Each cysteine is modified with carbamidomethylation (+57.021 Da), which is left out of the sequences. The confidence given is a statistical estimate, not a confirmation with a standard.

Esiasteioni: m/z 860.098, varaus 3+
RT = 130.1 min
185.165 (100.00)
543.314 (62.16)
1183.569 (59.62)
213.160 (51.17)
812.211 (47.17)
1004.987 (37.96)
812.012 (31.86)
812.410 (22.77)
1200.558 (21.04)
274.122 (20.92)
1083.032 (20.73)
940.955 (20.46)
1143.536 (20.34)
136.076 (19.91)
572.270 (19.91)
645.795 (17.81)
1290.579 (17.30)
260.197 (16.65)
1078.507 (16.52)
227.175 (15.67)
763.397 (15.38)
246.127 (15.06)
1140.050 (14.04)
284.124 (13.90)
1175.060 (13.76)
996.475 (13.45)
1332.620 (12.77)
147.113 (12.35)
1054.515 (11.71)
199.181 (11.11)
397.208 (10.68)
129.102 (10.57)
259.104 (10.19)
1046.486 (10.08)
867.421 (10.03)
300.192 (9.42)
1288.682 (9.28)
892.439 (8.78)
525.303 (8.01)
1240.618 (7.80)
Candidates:
#1 VLSNGVQFSRISPDGEEGYPGELK [99%]
PTMs: none | Intensity explained: 69% | From protein: Galactose mutarotase (GALM, Q96C23) | Location: 122-145 | Organism: Homo sapiens
Marked peaks: a2 (185.17) | y5 (543.31) | y22^2+ (1183.57) | b2 (213.16) | y18^2+ (1004.99) | y20^2+ (1083.03) | y17^2+ (940.96) | immonium Y (136.08) | y12^2+ (645.80) | y12 (1290.58) | y2 (260.20) | y10 (1078.51) | y7 (763.40) | y21^2+ (1140.05) | internal PGE (284.12) | y22-NH3^2+ (1175.06) | y18-NH3^2+ (996.48) | y1 (147.11) | y19^2+ (1054.52) | b4-NH3 (397.21) | y1-H2O (129.10) | internal SNG (259.10) | y16^2+ (867.42) | b3 (300.19) | y8 (892.44) | y5-H2O (525.30)

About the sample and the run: The biological material was derived from Homo sapiens. The sample: method: Q Exactive, LC-MS/MS. Digestion: trypsin. How were the ions fragmented? By HCD.